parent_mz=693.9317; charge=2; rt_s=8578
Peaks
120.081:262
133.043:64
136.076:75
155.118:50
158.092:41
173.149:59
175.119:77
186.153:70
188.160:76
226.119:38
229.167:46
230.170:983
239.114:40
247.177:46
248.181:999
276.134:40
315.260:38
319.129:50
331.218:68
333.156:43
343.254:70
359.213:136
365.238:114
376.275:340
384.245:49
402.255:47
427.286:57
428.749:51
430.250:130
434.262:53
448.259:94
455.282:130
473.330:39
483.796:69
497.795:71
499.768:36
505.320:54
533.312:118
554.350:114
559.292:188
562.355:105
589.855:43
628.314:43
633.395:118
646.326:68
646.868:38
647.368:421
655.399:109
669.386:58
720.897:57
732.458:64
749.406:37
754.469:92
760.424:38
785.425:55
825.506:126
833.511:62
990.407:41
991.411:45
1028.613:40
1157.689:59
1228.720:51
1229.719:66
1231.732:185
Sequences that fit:
* [+229.1629]-PGAVTVAWK[+229.1629], probability 0.99
Elemental formula: C60[13C]8H109N13[15N]2O15 | Intensity explained: 33% | Backbone bonds with an ion: 7 of 8 | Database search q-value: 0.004 | Peptide ends: one end was not made by the enzyme | Residues the ladder does not order: P1-G2
Annotation:
230.170: intact tag
376.275: y1
455.282: b3
825.506: b7
633.395: y3
554.350: b4
655.399: b5
562.355: y2
754.469: b6
732.458: y4
833.511: y5
427.286: a3
384.245: b2

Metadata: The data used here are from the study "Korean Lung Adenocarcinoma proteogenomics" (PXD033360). The sample material stems from Homo sapiens. Digestion of the proteins employed trypsin. Data were collected with HCD fragmentation on Q Exactive.